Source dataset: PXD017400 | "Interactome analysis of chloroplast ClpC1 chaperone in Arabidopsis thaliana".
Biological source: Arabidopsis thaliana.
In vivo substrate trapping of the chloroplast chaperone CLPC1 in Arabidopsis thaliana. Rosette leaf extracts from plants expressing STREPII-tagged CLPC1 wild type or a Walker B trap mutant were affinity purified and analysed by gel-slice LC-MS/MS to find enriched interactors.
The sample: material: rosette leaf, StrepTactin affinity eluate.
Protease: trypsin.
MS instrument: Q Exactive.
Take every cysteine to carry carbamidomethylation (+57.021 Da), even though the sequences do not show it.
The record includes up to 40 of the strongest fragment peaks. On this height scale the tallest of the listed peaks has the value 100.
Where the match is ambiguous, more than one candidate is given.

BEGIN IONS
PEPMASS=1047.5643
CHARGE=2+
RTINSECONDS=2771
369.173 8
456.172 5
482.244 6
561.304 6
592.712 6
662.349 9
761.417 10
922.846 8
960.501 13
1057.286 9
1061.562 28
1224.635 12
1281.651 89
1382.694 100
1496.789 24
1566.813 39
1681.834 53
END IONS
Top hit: ISLVDALTGYTAQVTTLDGR
Certainty: 0.99
Modifications: none | Theoretical neutral mass: 2093.1004 Da | Precursor mass error: +6.5 ppm | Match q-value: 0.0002 | Neutral mass: 2093.114 Da | Order not shown by the fragments: I1-V4, A6-L7, A12-Q13, T16-R20
Fragment matches: {"561.304": "y5", "662.349": "y6", "761.417": "y7", "960.501": "y9", "1061.562": "y10", "1224.635": "y11", "1281.651": "y12", "1382.694": "y13", "1566.813": "y15", "1681.834": "y16"}